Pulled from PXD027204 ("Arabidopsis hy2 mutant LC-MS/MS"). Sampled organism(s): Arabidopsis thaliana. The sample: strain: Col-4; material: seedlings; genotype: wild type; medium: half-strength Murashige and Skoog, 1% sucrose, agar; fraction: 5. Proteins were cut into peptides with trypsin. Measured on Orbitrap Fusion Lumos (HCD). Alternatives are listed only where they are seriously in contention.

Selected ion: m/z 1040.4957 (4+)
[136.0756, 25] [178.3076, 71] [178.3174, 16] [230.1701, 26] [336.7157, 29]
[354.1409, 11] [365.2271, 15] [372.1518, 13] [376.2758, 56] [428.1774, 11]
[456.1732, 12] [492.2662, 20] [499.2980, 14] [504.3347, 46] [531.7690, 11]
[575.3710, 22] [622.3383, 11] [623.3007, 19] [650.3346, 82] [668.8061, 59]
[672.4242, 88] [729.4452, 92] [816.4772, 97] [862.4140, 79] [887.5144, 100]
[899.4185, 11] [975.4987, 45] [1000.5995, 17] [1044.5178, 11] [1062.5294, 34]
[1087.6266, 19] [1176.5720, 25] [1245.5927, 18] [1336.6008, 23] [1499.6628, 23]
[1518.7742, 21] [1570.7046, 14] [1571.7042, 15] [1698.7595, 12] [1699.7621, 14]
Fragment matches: y7+ = 887.5144, y6+ = 816.4772, y5+ = 729.4452, y4+ = 672.4242, b4+ = 650.3346, b6+ = 862.4140, y1+ = 376.2758, y2+ = 504.3347, b7+ = 975.4987, b8+ = 1062.5294, y4++ = 336.7157, intact tag = 230.1701, Y immonium = 136.0756, b9+ = 1176.5720, b11+ = 1499.6628, b10+ = 1336.6008, y3+ = 575.3710, y13+ = 1518.7742, b2+ = 492.2662, y9+ = 1087.6266, y8+ = 1000.5995, b12+ M+1 = 1571.7042, y5++ = 365.2271, b12+ = 1570.7046, b13+ M+1 = 1699.7621, internal-QQD = 372.1518, b13+ = 1698.7595, internal-QDPS = 428.1774, b8-H2O+ = 1044.5178, a4+ = 622.3383
Best candidate: (tmt)-FDGTPDLSNC(cam)YAQVSDNGVQQDPSSC(cam)SIASGPAQK(tmt)
Match probability: 99%
Not ruled out: -
Mods: a TMT 6/10/11-plex tag on the N-terminus, carbamidomethylation on C10, carbamidomethylation on C26 and a TMT 6/10/11-plex tag on K35; Precursor mass error: +5.4 ppm; Intensity explained: 82%; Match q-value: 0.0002